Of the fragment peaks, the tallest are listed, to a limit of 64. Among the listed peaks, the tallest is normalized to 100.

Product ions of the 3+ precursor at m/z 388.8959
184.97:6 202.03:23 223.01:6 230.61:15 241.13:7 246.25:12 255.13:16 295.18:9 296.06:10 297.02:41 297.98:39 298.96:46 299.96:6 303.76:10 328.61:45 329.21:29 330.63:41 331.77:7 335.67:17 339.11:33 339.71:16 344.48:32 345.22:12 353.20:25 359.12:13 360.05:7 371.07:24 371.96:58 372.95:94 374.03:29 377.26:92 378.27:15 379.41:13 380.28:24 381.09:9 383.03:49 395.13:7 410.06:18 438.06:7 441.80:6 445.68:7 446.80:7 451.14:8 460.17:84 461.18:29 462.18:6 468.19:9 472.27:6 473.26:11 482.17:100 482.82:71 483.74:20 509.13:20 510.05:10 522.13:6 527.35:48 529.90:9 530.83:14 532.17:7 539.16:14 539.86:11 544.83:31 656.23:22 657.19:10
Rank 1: SNAHVPVTIVK
Reliability: secure, 99%
PTMs: none; Elemental formula: C52H89N15O15; Theoretical neutral mass: 1163.6663 Da; Backbone bonds with an ion: 7 of 10; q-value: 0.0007; Measured neutral mass: 1163.666 Da; Peptide ends: one end was not made by the enzyme
Fragment assignments: 359.12 -> y3 | 460.17 -> y4 | 656.23 -> y6 | 328.61 -> y6 2+ | 482.17 -> y9 2+ | 539.16 -> y10 2+ | 202.03 -> b2 | 410.06 -> b4 | 509.13 -> b5 | 303.76 -> b6 2+ | 353.20 -> b7 2+ | 184.97 -> b2-NH3 | 246.25 -> y2 or b5-H2O 2+ | 255.13 -> b5 2+ or b3-H2O | 383.03 -> p-H2O 3+ | 461.18 -> y4 iso1 | 657.19 -> y6 iso1

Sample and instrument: Proteins were cut into peptides with trypsin. The experiment used CID for fragmentation. Fragment masses are of low resolution, good to about 0.5 m/z.